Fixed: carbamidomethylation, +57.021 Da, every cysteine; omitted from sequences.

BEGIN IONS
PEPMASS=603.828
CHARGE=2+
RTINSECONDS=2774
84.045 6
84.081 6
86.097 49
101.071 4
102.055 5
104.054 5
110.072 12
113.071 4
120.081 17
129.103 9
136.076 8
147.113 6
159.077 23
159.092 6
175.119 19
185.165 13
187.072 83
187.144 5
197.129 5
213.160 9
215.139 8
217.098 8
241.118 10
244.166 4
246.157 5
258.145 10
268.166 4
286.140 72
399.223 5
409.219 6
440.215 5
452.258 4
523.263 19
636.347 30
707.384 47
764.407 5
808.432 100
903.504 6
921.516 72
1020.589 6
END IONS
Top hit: DAVLTALNYAR (0.99)
Matched intensity: 84%
Bonds covered: 9 of 10
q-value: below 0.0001
Protein: 5-dehydro-2-deoxygluconokinase (iolC, A0A6L9JDN1)
Residues whose order the peaks leave open: D1-A2
Peak identities:
* 86.097 = imm. L/I
* 136.076 = imm. Y
* 159.077 = a2
* 175.119 = y1
* 185.165 = internal-VL-CO
* 187.072 = b2
* 187.144 = internal-LT-CO
* 197.129 = internal-LT-H2O
* 213.160 = internal-VL
* 215.139 = internal-LT
* 246.157 = y2
* 258.145 = a3
* 286.140 = b3
* 399.223 = b4
* 409.219 = y3
* 452.258 = y8-H2O(2+)
* 523.263 = y4
* 636.347 = y5
* 707.384 = y6
* 808.432 = y7
* 903.504 = y8-H2O
* 921.516 = y8
* 1020.589 = y9

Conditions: The sample material stems from Photorhabdus laumondii. Protein cleavage by trypsin. Spectra were acquired on Q Exactive.